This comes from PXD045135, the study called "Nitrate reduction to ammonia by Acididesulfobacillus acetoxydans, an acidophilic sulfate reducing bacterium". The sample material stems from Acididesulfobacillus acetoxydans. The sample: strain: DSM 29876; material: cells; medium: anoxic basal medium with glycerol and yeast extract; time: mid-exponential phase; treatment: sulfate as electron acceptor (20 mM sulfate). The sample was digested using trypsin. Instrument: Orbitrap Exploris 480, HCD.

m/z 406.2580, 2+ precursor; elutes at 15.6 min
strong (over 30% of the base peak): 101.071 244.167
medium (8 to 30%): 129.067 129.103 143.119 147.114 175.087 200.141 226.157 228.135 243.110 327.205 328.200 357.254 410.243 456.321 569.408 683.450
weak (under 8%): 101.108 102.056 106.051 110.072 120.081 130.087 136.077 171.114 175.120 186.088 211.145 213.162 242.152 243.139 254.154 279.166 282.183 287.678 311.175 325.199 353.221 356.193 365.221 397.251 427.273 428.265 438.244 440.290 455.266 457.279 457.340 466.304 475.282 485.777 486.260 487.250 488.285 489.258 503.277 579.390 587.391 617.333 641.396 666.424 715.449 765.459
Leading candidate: GANIVIPK [99%]
Modifications: none | Elemental formula: C37H66N10O10 | Calculated monoisotopic mass: 810.4963 Da | Error: +6.3 ppm | Backbone bonds with an ion: 6 of 7 | From protein: Aspartate carbamoyltransferase (DEACI_0289, A0A8S0Y0B3) | Location: 235-242 | Protein's organism: Acididesulfobacillus acetoxydans | Neutral mass: 810.501 Da | Order taken from the database: G1-A2
Assigned peaks:
147.114 y1+
244.167 y2+
357.254 y3+
456.321 y4+
569.408 y5+
683.450 y6+
129.067 b2+
243.110 b3+
356.193 b4+
455.266 b5+
129.103 y1-H2O+
130.087 y1-NH3+
226.157 y2-H2O+
666.424 y6-NH3+
101.071 a2+
328.200 a4+
397.251 parent-H2O++
186.088 AN internal
200.141 NI-CO internal
211.145 IP internal
213.162 IV internal
228.135 NI internal
327.205 NIV internal
440.290 NIVI internal
101.108 imm. K